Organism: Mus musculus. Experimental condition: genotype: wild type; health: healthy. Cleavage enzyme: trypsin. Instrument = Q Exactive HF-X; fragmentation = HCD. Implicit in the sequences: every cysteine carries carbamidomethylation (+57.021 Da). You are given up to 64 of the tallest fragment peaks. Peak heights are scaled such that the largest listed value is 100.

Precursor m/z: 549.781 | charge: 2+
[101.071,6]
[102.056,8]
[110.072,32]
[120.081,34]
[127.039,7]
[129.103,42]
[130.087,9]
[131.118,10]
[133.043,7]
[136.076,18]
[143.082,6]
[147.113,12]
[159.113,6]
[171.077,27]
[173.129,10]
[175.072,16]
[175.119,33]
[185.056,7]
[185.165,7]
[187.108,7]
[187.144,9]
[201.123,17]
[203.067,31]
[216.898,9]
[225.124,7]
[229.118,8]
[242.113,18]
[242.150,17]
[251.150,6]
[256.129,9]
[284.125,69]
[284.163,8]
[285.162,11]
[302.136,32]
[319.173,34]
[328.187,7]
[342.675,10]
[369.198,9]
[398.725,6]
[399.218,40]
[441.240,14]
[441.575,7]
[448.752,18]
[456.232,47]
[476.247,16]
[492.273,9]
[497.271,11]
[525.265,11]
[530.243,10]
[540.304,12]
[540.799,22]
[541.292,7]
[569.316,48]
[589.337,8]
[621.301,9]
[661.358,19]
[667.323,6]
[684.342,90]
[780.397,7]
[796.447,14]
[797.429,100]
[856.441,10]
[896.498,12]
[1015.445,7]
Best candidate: DSVLDIHGSR
Estimated confidence: very high, 99%
Lower-ranked matches: none close
Modifications: none | Formula: C45H75N15O17 | Calculated monoisotopic mass: 1097.5465 Da | Cleavages seen: 8 of 9 | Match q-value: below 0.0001 | Precursor neutral mass: 1097.547 Da
Interpreted peaks: 110.07 H immonium, 159.11 SV-28 internal, 175.07 a_2, 175.12 y_1, 185.06 b_2-18, 187.11 SV internal, 201.12 LD-28 internal, 203.07 b_2, 229.12 LD internal, 251.15 IH internal, 284.13 b_3-18, 285.16 y_5^2, 302.14 b_3, 319.17 y_3, 328.19 VLD internal, 342.68 y_6^2, 399.22 y_7^2, 448.75 y_8^2, 456.23 y_4, 492.27 y_9^2, 530.24 b_5, 569.32 y_5, 667.32 y_6-17, 684.34 y_6, 780.40 b_7, 797.43 y_7, 896.50 y_8